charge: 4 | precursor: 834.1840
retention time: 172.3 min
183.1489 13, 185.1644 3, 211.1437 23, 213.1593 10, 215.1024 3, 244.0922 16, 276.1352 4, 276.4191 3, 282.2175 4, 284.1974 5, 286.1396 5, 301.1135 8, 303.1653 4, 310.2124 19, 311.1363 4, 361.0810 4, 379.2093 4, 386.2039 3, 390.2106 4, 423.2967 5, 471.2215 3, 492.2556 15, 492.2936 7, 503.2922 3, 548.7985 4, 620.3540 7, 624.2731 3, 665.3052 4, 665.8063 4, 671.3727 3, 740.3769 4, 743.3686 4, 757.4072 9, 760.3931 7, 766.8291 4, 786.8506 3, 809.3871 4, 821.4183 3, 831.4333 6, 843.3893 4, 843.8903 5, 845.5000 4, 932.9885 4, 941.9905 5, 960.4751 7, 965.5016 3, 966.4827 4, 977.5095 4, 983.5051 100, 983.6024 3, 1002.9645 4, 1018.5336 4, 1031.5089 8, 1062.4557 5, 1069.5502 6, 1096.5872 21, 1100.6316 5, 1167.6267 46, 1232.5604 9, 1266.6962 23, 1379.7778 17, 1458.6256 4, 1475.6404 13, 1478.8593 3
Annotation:
492.2936 → y4+
620.3540 → y5+
757.4072 → y6+
379.2093 → y6++
983.5051 → y8+
492.2556 → y8++
1096.5872 → y9+
548.7985 → y9++
1167.6267 → y10+
1266.6962 → y11+
1379.7778 → y12+
1478.8593 → y13+
286.1396 → b3+
471.2215 → b5+
1475.6404 → b14+
766.8291 → b15++
740.3769 → y6-NH3+
965.5016 → y8-H2O+
966.4827 → y8-NH3+
809.3871 → b8-H2O+
1458.6256 → b14-NH3+
183.1489 → internal LP-CO
185.1644 → internal LV-CO
211.1437 → internal LP
213.1593 → internal LV
215.1024 → internal VD
244.0922 → internal DQ
284.1974 → internal LVA
301.1135 → internal DQG
310.2124 → internal PLV
423.2967 → internal LPLV
Possible sequences:
1. AVDQGINEYHSSSSGLPLVLVALPEHQGLFR - 90%
Precursor error: -2.5 ppm
Share of listed intensity explained: 74%
Backbone bonds with an ion: 13 of 30
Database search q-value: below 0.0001
Protein: Uncharacterized protein (CT2147, Q8KAK9)
Species: Chlorobaculum tepidum
Observed mass: 3332.707 Da
Order not shown by the fragments: A1-D3, Q4-G5, I6-S14, L16-L18, P24-E25, G28-R31

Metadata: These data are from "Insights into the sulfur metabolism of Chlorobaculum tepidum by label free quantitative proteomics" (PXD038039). Organism(s): Chlorobaculum tepidum TLS. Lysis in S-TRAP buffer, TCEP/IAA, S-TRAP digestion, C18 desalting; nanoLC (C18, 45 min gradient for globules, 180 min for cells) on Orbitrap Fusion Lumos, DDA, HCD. Recorded for this sample: material: whole cell lysate; time: 20 hours post incubation. The peptides come from proteins digested with trypsin. Ion dissociation was performed by HCD.